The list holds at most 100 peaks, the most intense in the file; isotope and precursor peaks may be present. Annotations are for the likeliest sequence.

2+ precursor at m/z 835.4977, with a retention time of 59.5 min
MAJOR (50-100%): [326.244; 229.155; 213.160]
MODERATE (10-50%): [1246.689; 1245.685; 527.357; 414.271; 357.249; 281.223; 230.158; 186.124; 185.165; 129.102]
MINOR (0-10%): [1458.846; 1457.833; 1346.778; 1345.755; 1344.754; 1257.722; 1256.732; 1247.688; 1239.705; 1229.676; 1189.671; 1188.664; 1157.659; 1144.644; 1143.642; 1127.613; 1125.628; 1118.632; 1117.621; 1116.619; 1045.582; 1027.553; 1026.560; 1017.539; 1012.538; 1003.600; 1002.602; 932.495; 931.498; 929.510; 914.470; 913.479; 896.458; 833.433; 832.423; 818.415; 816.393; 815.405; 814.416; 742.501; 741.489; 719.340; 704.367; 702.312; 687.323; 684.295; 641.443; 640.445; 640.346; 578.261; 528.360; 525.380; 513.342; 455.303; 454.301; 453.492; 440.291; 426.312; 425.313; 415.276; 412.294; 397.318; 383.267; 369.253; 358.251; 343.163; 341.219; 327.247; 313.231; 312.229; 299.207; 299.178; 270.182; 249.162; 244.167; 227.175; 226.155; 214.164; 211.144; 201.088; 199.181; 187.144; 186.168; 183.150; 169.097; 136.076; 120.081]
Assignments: 229.16: y2 | 357.25: y3 | 414.27: y4 | 527.36: y5 | 640.45: y6 | 741.49: y7 | 1002.60: y9 | 1117.62: y10 | 1188.66: y11 | 1245.69: y12 | 1344.75: y13 | 1457.83: y14 | 213.16: b2 | 326.24: b3 | 425.31: b4 | 929.51: b9 | 1143.64: b11 | 1256.73: b12 | 211.14: y2-H2O | 1125.63: b11-H2O | 1239.71: b12-NH3 | 185.17: a2 | 397.32: a4 | 186.12: internal GK | 199.18: internal LL-CO | 226.16: internal KP | 227.18: internal LL | 270.18: internal LVG | 299.21: internal LGK | 341.22: internal LVGA | 343.16: internal VGAD | 383.27: internal LLVG | 412.29: internal LLGK | 120.08: immonium F | 186.17: a2 iso1 | 214.16: b2 iso1 | 230.16: y2 iso1 | 327.25: b3 iso1 | 358.25: y3 iso1 | 415.28: y4 iso1 | 528.36: y5 iso1 | 641.44: y6 iso1 | 1003.60: y9 iso1 | 1118.63: y10 iso1 | 1144.64: b11 iso1 | 1189.67: y11 iso1 | 1246.69: y12 iso1 | 1247.69: y12 iso2 | 1345.76: y13 iso1 | 1458.85: y14 iso1
Putative peptide: VLLVGADNFTLLGKPL 99%
Calculated monoisotopic mass: 1668.9814 Da; Bond coverage: 12 of 15; Order not shown by the fragments: V1-L2, N8-F9, P15-L16

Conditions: The sample was prepared from Homo sapiens. Fragmented by HCD.